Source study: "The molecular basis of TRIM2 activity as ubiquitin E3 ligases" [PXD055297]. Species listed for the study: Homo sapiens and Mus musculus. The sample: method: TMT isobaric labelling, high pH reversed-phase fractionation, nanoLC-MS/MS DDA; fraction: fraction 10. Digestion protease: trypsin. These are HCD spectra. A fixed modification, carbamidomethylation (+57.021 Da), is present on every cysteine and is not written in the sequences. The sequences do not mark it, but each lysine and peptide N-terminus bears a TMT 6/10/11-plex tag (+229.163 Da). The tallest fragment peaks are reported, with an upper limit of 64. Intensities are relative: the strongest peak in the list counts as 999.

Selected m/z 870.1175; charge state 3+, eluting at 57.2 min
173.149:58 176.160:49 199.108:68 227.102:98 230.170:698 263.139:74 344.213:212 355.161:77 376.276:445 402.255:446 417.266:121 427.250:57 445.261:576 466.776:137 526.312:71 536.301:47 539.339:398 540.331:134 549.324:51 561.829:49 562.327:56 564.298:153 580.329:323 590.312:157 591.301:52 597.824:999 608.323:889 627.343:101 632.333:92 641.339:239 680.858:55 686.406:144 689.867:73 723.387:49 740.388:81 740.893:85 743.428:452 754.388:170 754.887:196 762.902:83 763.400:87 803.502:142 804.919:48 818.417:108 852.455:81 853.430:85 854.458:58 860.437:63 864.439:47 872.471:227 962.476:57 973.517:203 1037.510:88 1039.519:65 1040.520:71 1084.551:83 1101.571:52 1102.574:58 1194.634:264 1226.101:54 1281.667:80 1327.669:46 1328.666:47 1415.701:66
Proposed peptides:
1. TKDEFDSPEQTEGFYK (high, 99%)
Elemental formula: C109[13C]12H181N22[15N]3O38
Precursor mass error: -0.2 ppm
Cleavages seen: 12 of 15
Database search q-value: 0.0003
Organism: Mus musculus
Measured neutral mass: 2607.331 Da
Termini: one end was not made by the enzyme
What each peak is: y1 376.28, y2 539.34, y3 686.41, y4 743.43, y5 872.47, y6 973.52, y7 1101.57, y9 1327.67, b3 803.50, b3^2 402.26, b4^2 466.78, b6 1194.63, b6^2 597.82, b7 1281.67, b7^2 641.34, b8^2 689.87, b9^2 754.39, b10^2 818.42, y5-H2O 854.46, y7-NH3 1084.55, b7-H2O^2 632.33, b8-H2O^2 680.86, precursor-NH3^3 864.44, internal PE-CO 199.11, internal PE 227.10, internal PEQ 355.16, intact tag 230.17, b9^2 M+1 754.89, y7 M+1 1102.57, y9 M+1 1328.67